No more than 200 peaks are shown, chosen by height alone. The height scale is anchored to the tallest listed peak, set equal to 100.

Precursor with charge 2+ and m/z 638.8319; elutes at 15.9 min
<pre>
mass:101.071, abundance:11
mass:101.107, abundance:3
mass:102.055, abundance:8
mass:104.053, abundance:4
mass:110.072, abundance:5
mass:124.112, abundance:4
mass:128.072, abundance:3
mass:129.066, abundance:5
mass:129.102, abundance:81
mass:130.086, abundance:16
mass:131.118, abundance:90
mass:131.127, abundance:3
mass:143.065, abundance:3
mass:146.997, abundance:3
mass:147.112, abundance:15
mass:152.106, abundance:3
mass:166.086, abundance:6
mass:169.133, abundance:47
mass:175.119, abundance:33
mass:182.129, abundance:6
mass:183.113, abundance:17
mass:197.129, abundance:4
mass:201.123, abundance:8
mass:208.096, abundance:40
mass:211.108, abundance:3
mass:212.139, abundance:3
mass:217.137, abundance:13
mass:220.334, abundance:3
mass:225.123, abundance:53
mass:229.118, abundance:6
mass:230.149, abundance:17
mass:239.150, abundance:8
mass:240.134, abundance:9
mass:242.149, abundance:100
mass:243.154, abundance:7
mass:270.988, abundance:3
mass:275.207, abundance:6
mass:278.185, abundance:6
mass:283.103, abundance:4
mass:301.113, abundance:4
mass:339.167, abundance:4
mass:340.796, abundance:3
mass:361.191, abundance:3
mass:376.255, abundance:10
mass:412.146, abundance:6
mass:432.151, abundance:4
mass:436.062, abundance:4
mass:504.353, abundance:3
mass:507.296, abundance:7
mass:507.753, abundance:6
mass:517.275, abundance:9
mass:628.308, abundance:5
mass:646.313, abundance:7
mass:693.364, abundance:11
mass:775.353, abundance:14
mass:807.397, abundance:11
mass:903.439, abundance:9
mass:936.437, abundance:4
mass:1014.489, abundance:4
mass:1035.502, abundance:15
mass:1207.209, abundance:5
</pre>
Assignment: LQVENGEMTKK
Confidence: 0.99
Molecular formula: C53H93N15O19S
Theoretical neutral mass: 1275.6493 Da
Precursor error: -0.0 ppm
Backbone bonds with an ion: 8 of 10
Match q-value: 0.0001
Source protein: Cobalamin-independent methionine synthase MetE C-terminal/archaeal domain-containing protein (BG04_1726, A0A0B6AI05)
Residues: 29-39
Taxon: Priestia megaterium
Peak identities:
Q immonium 101.071
K immonium 101.107
E immonium 102.055
M immonium 104.053
y1-H2O 129.102
y1-NH3 130.086
y1 147.112
b2-NH3 225.123
b2 242.149
b2 isotope 243.154
y2 275.207
internal ENG-H2O 283.103
internal ENG 301.113
internal MTK 361.191
y3 376.255
internal NGEM 432.151
y4 507.296
y6 693.364
y7 807.397
y8 936.437
y9 1035.502

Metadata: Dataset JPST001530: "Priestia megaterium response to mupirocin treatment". Organism: Priestia megaterium NBRC 15308 = ATCC 14581. Experimental condition: strain: NBRC 15308 (ATCC 14581). enzyme=trypsin. The instrument was Q Exactive.